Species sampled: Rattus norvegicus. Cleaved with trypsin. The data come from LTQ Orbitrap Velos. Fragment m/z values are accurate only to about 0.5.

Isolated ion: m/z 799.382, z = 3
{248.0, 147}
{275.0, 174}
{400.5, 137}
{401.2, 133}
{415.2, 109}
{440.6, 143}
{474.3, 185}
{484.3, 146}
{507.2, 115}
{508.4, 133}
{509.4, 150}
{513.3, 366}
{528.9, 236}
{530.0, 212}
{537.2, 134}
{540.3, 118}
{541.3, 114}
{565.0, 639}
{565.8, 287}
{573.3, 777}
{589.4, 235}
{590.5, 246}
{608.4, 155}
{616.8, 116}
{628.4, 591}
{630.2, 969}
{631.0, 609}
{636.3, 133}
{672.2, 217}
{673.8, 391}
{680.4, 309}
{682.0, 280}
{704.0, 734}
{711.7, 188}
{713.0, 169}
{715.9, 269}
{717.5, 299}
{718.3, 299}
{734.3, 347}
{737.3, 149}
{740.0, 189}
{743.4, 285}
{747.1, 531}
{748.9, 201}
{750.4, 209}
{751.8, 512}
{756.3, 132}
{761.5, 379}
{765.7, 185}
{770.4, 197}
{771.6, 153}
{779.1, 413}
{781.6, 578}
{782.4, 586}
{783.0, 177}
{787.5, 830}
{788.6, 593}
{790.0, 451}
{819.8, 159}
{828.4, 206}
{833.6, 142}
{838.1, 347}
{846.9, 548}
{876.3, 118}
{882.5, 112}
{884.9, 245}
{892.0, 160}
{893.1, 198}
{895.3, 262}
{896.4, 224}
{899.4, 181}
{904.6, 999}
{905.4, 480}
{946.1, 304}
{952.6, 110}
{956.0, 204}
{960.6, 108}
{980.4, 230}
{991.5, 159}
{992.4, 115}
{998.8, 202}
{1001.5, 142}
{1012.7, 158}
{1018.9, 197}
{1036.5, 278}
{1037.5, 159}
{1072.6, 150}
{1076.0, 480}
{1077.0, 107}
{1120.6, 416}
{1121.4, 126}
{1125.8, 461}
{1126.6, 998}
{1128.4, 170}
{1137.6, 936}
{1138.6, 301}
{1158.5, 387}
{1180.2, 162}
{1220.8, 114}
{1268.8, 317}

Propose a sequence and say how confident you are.
RDVKEIYSHMTC[+57.0215]ATDTQNVK [0.99]

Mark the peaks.
565.0 b9^2 or b14^3; 589.4 y5; 628.4 b5; 630.2 b10^2; 747.1 y13^2; 828.4 y14^2; 846.9 b14^2; 884.9 y15^2; 904.6 b7 or b15^2; 991.5 b8; 992.4 b8 M+1; 1036.5 y9; 1037.5 y9 M+1; 1076.0 b18^2; 1120.6 y19^2; 1125.8 b19^2; 1128.4 b9; 1137.6 y10; 1138.6 y10 M+1; 1268.8 y11

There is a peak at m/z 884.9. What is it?
Ion y15^2 is the peak at m/z 884.9: the last 15 residues (IYSHMTCATDTQNVK), charge 2+.